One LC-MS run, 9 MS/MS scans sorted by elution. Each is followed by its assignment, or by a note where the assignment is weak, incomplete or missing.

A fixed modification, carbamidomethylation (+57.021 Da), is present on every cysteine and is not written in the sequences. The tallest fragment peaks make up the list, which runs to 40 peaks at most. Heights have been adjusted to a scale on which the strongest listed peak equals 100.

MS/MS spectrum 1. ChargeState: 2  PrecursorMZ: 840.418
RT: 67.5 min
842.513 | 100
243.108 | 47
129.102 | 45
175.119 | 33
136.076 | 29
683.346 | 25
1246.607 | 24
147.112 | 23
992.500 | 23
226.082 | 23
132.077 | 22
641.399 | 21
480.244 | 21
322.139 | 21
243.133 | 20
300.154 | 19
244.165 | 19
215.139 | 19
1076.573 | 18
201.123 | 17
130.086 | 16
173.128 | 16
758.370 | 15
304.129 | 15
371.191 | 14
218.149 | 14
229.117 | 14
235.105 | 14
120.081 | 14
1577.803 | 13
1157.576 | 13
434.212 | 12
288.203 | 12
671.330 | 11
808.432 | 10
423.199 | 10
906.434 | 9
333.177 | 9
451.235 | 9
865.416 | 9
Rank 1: YASLPDKFSPNESPK (confidence 0.90)
Modifications: none | Formula: C76H114N18O25 | Theoretical neutral mass: 1678.8203 Da | Intensity explained: 27% | Species: Schistosoma mansoni
Peak identities: 147.11 y(1) | 244.17 y(2) | 671.33 y(6) | 758.37 y(7) | 235.11 b(2) | 322.14 b(3) | 129.10 y(1)-H2O | 130.09 y(1)-NH3 | 304.13 b(3)-H2O | 120.08 imm(F) | 136.08 imm(Y)

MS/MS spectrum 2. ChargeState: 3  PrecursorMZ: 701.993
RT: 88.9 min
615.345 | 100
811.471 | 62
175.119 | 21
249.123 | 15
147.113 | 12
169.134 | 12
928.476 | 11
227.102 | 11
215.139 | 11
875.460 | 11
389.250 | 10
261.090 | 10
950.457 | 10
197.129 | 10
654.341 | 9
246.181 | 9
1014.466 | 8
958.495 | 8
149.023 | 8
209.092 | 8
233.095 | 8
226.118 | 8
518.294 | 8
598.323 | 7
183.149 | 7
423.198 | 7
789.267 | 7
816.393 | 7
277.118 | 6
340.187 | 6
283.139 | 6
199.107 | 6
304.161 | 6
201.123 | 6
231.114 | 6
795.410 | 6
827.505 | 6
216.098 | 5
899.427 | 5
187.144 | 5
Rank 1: NKPNAM(+15.99)EDDFDPVPEITR (confidence 0.90)
Modifications: oxidation on M6 | Formula: C89H138N24O33S | Theoretical neutral mass: 2102.9579 Da | Intensity explained: 60% | Species: Schistosoma mansoni
Peak identities: 175.12 y(1) | 389.25 y(3) | 518.29 y(4) | 615.35 y(5) | 811.47 y(7) | 598.32 y(5)-NH3 | 226.12 b(2)-NH3 | 169.13 internal PV-CO | 187.14 internal IT-CO | 197.13 internal PV | 199.11 internal PE-CO | 209.09 internal PE-H2O | 215.14 internal IT | 227.10 internal PE | 283.14 internal PNA | 340.19 internal PEI

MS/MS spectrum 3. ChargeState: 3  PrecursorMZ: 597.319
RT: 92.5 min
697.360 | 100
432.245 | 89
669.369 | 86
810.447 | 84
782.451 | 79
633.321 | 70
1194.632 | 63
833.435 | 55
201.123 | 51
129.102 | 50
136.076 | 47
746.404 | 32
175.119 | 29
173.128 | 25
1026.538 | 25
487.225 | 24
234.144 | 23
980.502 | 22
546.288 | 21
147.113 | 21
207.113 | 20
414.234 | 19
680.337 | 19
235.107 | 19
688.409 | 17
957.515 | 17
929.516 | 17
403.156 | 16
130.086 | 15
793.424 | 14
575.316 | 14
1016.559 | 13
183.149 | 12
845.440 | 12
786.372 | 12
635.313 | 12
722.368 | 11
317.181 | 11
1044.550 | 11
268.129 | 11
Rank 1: NSERPIIFSLSNPTSK (confidence 0.99)
Modifications: none | Formula: C78H128N22O26 | Theoretical neutral mass: 1788.9370 Da | Intensity explained: 79% | Species: Schistosoma mansoni
Peak identities: 147.11 y(1) | 234.14 y(2) | 432.25 y(4) | 546.29 y(5) | 633.32 y(6) | 746.40 y(7) | 833.44 y(8) | 980.50 y(9) | 487.23 b(4) | 697.36 b(6) | 810.45 b(7) | 957.52 b(8) | 1044.55 b(9) | 129.10 y(1)-H2O | 130.09 y(1)-NH3 | 317.18 y(3)-H2O | 414.23 y(4)-H2O | 680.34 b(6)-NH3 | 793.42 b(7)-NH3 | 1026.54 b(9)-H2O | 669.37 a(6) | 782.45 a(7) | 929.52 a(8) | 173.13 internal SL-CO | 201.12 internal SL | 207.11 internal FS-CO | 235.11 internal FS

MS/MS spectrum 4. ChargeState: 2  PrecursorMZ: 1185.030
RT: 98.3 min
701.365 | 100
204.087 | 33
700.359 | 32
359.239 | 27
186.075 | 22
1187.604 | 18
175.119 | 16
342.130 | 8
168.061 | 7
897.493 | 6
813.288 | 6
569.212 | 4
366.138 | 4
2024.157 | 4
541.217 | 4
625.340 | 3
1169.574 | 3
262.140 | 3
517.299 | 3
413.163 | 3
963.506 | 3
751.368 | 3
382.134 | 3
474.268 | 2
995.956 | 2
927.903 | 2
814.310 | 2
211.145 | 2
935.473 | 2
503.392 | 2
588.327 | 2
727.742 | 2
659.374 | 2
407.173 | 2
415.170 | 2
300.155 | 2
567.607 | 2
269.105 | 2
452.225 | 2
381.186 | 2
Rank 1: NADMHEDMQETAVHTAAAALDK (confidence 0.90)
Modifications: none | Formula: C96H153N29O37S2 | Theoretical neutral mass: 2368.0424 Da | Intensity explained: 8% | Species: Schistosoma mansoni
Peak identities: 262.14 y(2) | 517.30 y(5) | 588.33 y(6) | 659.37 y(7) | 897.49 y(9) | 569.21 b(5) | 813.29 b(7) | 541.22 a(5)

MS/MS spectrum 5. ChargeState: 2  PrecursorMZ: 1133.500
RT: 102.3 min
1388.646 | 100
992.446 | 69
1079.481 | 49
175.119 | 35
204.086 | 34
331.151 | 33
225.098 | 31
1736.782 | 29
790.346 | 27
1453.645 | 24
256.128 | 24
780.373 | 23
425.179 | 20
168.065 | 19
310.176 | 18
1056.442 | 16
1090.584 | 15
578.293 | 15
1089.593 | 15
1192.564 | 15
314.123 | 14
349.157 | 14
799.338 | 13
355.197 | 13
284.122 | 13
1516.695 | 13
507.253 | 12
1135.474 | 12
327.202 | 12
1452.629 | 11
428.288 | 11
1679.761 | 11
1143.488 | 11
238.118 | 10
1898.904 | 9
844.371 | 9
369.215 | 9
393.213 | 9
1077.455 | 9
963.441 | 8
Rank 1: NPHSAESTWLSPDAM(+15.99)ANMYK (confidence 0.55); else NPHSAESTWLSPDAMANM(+15.99)YK (confidence 0.35)
These differ only in where the modification sits.
Peak identities for the first candidate: 310.18 y(2) | 844.37 y(7) | 1056.44 y(9) | 1143.49 y(10) | 349.16 b(3) | 780.37 y(7)-CH4SO | 992.45 y(9)-CH4SO | 1079.48 y(10)-CH4SO | 1192.56 y(11)-CH4SO | 331.15 b(3)-H2O

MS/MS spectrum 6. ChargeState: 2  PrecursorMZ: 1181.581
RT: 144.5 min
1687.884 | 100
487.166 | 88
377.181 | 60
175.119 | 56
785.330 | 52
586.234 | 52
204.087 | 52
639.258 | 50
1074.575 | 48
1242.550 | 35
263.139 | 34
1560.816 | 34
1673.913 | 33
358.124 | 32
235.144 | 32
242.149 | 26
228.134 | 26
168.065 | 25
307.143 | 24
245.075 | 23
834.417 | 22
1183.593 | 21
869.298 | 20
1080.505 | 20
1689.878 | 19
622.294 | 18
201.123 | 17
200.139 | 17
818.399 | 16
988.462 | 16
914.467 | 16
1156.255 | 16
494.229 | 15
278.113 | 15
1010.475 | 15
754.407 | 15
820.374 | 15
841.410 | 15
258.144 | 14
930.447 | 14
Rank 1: VYNLGTGQGYSVLQM(+15.99)IQAM(+15.99)EK (confidence 0.90)
Modifications: oxidation on M15 and oxidation on M19 | Formula: C102H164N26O34S2 | Theoretical neutral mass: 2361.1345 Da | Intensity explained: 15% | Species: Schistosoma mansoni
Peak identities: 494.23 y(4) | 622.29 y(5) | 1010.48 y(8) | 263.14 b(2) | 377.18 b(3) | 258.14 y(2)-H2O | 235.14 a(2)

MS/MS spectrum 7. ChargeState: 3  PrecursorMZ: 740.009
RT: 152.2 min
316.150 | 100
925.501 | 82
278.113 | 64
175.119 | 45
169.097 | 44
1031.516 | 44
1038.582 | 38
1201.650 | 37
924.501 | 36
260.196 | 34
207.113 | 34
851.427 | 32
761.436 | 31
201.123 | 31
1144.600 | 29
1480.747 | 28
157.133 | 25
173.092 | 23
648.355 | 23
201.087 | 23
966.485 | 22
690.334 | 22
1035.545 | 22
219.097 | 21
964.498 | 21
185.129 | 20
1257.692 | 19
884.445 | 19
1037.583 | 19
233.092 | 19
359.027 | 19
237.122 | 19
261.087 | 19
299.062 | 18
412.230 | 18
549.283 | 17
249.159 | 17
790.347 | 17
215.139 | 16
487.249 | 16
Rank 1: EATYQNFREDMIEAMELK (confidence 0.60)
Peak identities: 260.20 y(2) | 964.50 y(8) | 201.09 b(2) | 173.09 a(2)
Likely also present: YNYLYLVCLTR, charge 2, m/z 739.38; its peaks: 175.12 y(1) | 278.11 b(2) | 549.28 y(4) | 761.44 y(6) | 924.50 y(7) | 1037.58 y(8)

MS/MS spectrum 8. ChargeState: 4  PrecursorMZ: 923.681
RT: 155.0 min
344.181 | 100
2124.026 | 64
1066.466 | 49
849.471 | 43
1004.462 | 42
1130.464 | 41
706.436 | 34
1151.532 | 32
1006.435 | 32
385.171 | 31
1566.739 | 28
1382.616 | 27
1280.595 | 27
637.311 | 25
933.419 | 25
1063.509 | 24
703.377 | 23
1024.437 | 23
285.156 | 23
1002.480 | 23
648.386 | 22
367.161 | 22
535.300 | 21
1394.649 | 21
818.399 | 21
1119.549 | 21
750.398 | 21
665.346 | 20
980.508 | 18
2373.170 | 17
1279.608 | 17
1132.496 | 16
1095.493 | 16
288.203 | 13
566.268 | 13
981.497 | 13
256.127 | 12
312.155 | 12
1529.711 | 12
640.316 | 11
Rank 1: IAPSHMLVMTDEGFQIAGAAEGGGHSAASAPGTEVPVE (confidence 0.60)
Peak identities: 344.18 y(3) | 637.31 b(6) | 750.40 b(7) | 849.47 b(8) | 980.51 b(9) | 1529.71 b(14) | 256.13 internal APS | 385.17 internal PGTE | 665.35 internal PSHMLV

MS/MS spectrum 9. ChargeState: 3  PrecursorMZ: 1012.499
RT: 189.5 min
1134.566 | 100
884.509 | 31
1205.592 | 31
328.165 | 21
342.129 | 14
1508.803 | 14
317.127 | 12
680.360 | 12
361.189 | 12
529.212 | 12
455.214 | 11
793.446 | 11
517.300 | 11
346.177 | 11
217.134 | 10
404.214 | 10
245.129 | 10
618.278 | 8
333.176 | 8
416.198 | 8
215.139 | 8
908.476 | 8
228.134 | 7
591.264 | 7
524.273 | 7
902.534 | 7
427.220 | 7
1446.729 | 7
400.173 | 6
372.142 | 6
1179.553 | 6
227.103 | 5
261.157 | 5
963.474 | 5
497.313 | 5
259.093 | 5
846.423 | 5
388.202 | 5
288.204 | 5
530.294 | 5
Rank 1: AMNVLNNNETLGTPFTLAPEDIYLAGEK (confidence 0.90)
Modifications: none | Formula: C134H211N33O45S | Theoretical neutral mass: 3034.4958 Da | Intensity explained: 62%
Peak identities: 333.18 y(3) | 404.21 y(4) | 517.30 y(5) | 680.36 y(6) | 793.45 y(7) | 908.48 y(8) | 1134.57 y(10) | 317.13 b(3) | 416.20 b(4) | 388.20 a(4) | 215.14 internal TL | 217.13 internal PF-CO | 227.10 internal PE | 228.13 internal LN | 245.13 internal PF | 328.17 internal TPF-H2O | 342.13 internal PED | 346.18 internal TPF | 455.21 internal PEDI | 530.29 internal PFTLA | 618.28 internal PEDIY

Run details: The sample derives from Schistosoma mansoni. The study maps the proteins of the esophagus and gut of adult Schistosoma mansoni to find vaccine candidates targeted by protective immunity. Dissected esophageal fragments and male heads were compared by shotgun proteomics with the posterior third of the male body, used as a reference proteome for relative quantification. Sample conditions: material: male posterior third (back end); time: adult, 45 days after mouse infection; sex: male. Digestion of the proteins employed trypsin.